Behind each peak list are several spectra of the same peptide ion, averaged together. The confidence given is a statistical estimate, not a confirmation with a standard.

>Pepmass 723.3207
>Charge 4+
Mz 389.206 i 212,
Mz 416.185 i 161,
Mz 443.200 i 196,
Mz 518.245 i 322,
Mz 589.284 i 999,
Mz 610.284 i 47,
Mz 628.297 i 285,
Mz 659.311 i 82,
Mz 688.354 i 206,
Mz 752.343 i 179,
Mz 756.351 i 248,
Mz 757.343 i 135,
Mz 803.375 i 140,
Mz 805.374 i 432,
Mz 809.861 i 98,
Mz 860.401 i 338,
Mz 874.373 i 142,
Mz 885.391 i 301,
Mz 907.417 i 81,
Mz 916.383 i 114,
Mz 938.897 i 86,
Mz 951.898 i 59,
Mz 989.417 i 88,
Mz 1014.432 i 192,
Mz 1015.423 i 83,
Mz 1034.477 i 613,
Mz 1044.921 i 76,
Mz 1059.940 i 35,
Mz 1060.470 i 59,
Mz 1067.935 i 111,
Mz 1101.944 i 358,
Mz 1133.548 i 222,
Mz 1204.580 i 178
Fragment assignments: 389.206 y3 +VDR, 518.245 y4 +E, 589.284 y5 +A, 688.354 y6 +V, 803.375 y7 +D, 860.401 y8 +G, 989.417 y9 +E, 1060.470 y10 +A, 659.311 y12++ +KE, 752.343 y13++ +W, 809.861 y14++ +D, 874.373 y15++ +E, 938.897 y16++ +E, 1067.935 y18++ +EE, 628.297 b6, 756.351 b7 +Q, 885.391 b8 +E, 443.200 b8++, 1014.432 b9 +E, 1101.944 b19++, 610.284 b6-H2O, 757.343 b7 isotope, 1015.423 b9 isotope
Top hit: ARPESSQEEEEDWKEAEGDVAEVDR
How sure: high, 99%
Mods: none
Monoisotopic mass: 2889.2537 Da
Cleavages seen: 16 of 24

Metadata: Species of origin: Zea mays. Fragmentation used: CID.